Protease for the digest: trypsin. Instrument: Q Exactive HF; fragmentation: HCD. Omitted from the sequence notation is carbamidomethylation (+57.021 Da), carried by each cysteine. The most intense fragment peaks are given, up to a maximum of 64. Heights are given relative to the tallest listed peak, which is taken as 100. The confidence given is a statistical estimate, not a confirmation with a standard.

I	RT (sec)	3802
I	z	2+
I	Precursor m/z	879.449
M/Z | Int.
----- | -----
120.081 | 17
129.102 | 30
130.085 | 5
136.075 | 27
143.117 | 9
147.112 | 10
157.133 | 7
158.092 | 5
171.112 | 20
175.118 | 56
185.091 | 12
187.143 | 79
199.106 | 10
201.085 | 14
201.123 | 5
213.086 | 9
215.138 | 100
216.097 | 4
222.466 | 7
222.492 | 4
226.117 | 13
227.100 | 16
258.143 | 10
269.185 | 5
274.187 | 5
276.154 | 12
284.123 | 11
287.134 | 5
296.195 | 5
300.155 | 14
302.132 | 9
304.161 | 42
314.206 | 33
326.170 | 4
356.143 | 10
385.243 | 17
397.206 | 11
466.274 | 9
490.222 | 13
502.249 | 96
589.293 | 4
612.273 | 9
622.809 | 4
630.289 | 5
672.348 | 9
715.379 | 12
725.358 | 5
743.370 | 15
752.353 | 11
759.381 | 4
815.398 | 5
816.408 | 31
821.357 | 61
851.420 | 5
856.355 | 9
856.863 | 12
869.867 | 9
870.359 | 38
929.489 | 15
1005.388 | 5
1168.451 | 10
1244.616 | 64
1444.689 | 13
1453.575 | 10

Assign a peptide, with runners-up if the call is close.
TLVAEPSMLGSGIPEEK (prob. 99%)

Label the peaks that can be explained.
y1 at 147.112; y2 at 276.154; y4 at 502.249; y6 at 672.348; y7 at 759.381; y8 at 816.408; y9 at 929.489; y12 at 1244.616; y12^2+ at 622.809; y14 at 1444.689; b2 at 215.138; b3 at 314.206; b4 at 385.243; y1-18 at 129.102; y1-17 at 130.085; y2-18 at 258.143; b3-18 at 296.195; a2 at 187.143; internal VA-28 at 143.117; internal VA at 171.112; internal PS at 185.091; internal EP-28 at 199.106; internal AE at 201.085; internal EP at 227.100; internal VAE at 300.155; internal PEE at 356.143; internal VAEP at 397.206

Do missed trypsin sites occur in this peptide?
No missed cleavages.

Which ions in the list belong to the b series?
b2, b3 and b4.

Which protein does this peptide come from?
Gamma-tubulin complex component 6 (Tubgcp6, G5E8P0), residues 1301 to 1317.

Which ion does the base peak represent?
Assignment for m/z 215.138: b2, i.e. the first 2 residues (TL), charge 1+.